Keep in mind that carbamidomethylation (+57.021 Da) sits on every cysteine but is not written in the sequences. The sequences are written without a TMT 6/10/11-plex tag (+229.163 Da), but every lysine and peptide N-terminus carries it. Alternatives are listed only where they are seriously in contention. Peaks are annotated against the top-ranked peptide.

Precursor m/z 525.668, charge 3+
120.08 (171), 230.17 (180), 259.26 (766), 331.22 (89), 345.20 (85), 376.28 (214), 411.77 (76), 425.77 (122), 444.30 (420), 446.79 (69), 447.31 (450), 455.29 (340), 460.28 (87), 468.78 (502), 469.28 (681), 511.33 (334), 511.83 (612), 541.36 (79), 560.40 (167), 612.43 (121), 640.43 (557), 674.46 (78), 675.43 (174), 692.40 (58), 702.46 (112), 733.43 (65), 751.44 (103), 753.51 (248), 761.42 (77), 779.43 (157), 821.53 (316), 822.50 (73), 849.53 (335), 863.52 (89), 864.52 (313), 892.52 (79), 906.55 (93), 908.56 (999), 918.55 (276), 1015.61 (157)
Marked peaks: 376.28 y1 +K, 447.31 y2 +A, 560.40 y3 +I, 675.43 y4 +D, 822.50 y5 +F, 331.22 b1 +T, 444.30 b2 +I, 541.36 b3 +P, 640.43 b4 +V, 753.51 b5 +L, 1015.61 b7 +FD, 918.55 y6-17, 612.43 a4, 120.08 imm F, 230.17 whole tag
Proposed peptide: TIPVLFDIAK [almost certain]
Chemical formula: C70[13C]8H129N13[15N]2O18; Theoretical neutral mass: 1573.9849 Da; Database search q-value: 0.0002; Organism: Bacillus subtilis; Stretches of unproven order: none

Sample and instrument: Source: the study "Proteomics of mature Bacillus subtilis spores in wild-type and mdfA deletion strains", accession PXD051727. Source organism: Bacillus subtilis PY79. Experimental condition: strain: PY79; material: mature spores; extract: high pH reversed-phase peptide fraction; fraction: 7. For digestion, trypsin was used. Which instrument? Orbitrap Fusion.